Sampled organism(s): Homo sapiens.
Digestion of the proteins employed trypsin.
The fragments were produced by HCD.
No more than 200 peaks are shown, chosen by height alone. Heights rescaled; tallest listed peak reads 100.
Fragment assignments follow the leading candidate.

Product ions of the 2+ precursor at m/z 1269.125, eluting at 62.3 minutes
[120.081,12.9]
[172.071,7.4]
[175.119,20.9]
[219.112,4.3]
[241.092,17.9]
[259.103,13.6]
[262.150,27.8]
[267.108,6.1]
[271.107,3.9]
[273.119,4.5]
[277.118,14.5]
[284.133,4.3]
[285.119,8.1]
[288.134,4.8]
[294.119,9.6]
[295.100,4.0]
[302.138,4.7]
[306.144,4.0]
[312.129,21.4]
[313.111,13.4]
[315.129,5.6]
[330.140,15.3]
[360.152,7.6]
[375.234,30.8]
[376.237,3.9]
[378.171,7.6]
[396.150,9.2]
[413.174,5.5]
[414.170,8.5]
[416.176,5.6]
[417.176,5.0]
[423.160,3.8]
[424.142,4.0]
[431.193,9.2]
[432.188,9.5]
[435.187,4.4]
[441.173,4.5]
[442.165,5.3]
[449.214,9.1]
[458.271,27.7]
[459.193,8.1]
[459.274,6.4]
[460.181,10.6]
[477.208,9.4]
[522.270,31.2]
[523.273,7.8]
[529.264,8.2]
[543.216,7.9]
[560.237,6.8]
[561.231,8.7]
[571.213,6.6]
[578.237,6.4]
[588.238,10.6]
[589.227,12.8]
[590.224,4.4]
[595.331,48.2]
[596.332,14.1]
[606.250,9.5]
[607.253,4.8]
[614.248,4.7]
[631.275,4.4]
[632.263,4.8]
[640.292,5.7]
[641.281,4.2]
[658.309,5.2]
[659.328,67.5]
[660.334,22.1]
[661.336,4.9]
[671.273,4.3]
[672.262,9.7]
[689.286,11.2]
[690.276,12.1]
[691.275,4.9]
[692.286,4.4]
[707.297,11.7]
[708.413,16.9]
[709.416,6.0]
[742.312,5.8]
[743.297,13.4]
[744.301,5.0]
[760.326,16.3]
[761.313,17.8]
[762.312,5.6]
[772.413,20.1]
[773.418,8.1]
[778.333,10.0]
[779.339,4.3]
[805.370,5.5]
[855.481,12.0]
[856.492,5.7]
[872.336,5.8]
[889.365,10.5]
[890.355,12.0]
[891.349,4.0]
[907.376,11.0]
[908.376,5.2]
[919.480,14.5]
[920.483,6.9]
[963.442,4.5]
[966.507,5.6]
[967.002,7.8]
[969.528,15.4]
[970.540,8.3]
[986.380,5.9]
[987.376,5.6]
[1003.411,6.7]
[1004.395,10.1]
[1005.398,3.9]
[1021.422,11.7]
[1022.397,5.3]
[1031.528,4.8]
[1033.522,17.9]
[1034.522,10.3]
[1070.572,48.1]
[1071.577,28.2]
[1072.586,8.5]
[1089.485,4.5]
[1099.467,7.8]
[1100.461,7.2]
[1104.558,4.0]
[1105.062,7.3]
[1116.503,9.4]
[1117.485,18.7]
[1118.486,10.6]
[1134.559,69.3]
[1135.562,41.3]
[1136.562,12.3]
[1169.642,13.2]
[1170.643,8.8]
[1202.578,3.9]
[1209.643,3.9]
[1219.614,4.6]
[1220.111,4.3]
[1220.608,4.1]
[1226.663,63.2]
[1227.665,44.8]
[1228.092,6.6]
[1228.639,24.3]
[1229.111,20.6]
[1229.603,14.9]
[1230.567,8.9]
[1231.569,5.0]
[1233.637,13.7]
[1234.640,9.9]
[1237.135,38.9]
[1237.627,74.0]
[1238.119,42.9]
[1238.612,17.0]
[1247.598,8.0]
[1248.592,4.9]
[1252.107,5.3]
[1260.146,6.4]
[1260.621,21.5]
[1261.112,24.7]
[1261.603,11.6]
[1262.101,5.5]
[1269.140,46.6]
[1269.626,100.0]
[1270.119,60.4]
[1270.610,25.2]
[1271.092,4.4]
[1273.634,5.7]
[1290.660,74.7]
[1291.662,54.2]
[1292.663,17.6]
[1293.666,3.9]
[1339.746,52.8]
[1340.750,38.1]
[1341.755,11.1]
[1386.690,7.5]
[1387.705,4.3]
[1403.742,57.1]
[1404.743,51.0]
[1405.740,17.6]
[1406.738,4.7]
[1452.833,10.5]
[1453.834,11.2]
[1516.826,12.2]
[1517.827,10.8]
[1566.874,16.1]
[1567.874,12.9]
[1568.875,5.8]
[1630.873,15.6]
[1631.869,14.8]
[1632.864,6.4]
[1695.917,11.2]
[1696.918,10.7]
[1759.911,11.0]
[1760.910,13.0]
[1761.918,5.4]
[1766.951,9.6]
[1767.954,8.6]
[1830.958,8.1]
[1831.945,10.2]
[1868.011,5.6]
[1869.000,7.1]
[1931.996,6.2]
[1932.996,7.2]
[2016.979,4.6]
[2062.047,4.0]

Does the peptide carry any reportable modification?
Yes - oxidation on M20.

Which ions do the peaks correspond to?
imm F 120.081
b2 172.071
y1 175.119
int. AF 219.112
b3-H2O 241.092
b3 259.103
y2 262.150
int. NSA 273.119
int. FE 277.118
int. SAF-H2O 288.134
int. SAF 306.144
b4-H2O 312.129
b4-NH3 313.111
int. AEN 315.129
b4 330.140
y3 375.234
y3 isotope 376.237
int. TAEN 416.176
int. SAFE 435.187
a5 449.214
y4-CH4SO 458.271
b5-H2O 459.193
y4-CH4SO isotope 459.274
b5-NH3 460.181
b5 477.208
y4 522.270
y4 isotope 523.273
b6-H2O 588.238
b6-NH3 589.227
y5-CH4SO 595.331
y5-CH4SO isotope 596.332
b6 606.250
b6 isotope 607.253
y5 659.328
y5 isotope 660.334
y5 2nd isotope 661.336
b7-H2O 689.286
b7-NH3 690.276
b7-NH3 isotope 691.275
b7 707.297
y6-CH4SO 708.413
y6-CH4SO isotope 709.416
b8-H2O 760.326
b8-NH3 761.313
b8-NH3 isotope 762.312
y6 772.413
y6 isotope 773.418
b8 778.333
b8 isotope 779.339
y7-CH4SO 855.481
b9-H2O 889.365
b9-NH3 890.355
b9 907.376
b9 isotope 908.376
y7 919.480
y7 isotope 920.483
y17^2+ 966.507
y17^2+ isotope 967.002
y8-CH4SO 969.528
y8-CH4SO isotope 970.540
b10-H2O 1003.411
b10-NH3 1004.395
b10-NH3 isotope 1005.398
b10 1021.422
y8 1033.522
y8 isotope 1034.522
y9-CH4SO 1070.572
y9-CH4SO isotope 1071.577
y9-CH4SO 2nd isotope 1072.586
y19^2+ 1104.558
y19^2+ isotope 1105.062
b11-H2O 1116.503
b11-NH3 1117.485
b11-NH3 isotope 1118.486
y10-CH4SO 1169.642
y10-CH4SO isotope 1170.643
y11-CH4SO 1226.663
y11-CH4SO isotope 1227.665
b12-NH3 1230.567
b12-NH3 isotope 1231.569
y10 1233.637
y10 isotope 1234.640
b12 1247.598
b12 isotope 1248.592
p-NH3^2+ 1260.621
p-NH3^2+ isotope 1261.112
p-NH3^2+ 2nd isotope 1261.603
p-NH3^2+ 3rd isotope 1262.101
y11-NH3 1273.634
y11 1290.660
y11 isotope 1291.662
y11 2nd isotope 1292.663
y11 3rd isotope 1293.666
y12-CH4SO 1339.746
y12-CH4SO isotope 1340.750
y12-CH4SO 2nd isotope 1341.755
y12 1403.742
y12 isotope 1404.743
y12 2nd isotope 1405.740
y12 3rd isotope 1406.738
y13-CH4SO 1452.833
y13-CH4SO isotope 1453.834
y13 1516.826
y13 isotope 1517.827
y14-CH4SO 1566.874
y14-CH4SO isotope 1567.874
y14-CH4SO 2nd isotope 1568.875
y14 1630.873
y14 isotope 1631.869
y14 2nd isotope 1632.864
y15-CH4SO 1695.917
y15-CH4SO isotope 1696.918
y15 1759.911
y15 isotope 1760.910
y15 2nd isotope 1761.918
y16-CH4SO 1766.951
y16-CH4SO isotope 1767.954
y16 1830.958
y17 1931.996
y17 isotope 1932.996

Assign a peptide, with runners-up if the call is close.
GNSAFETAENILGVTNFIHM[Oxidation]LSR [0.99]

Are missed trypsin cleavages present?
Missed sites: 0.

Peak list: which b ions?
b2, b3, b4, b5, b6, b7, b8, b9, b10 and b12.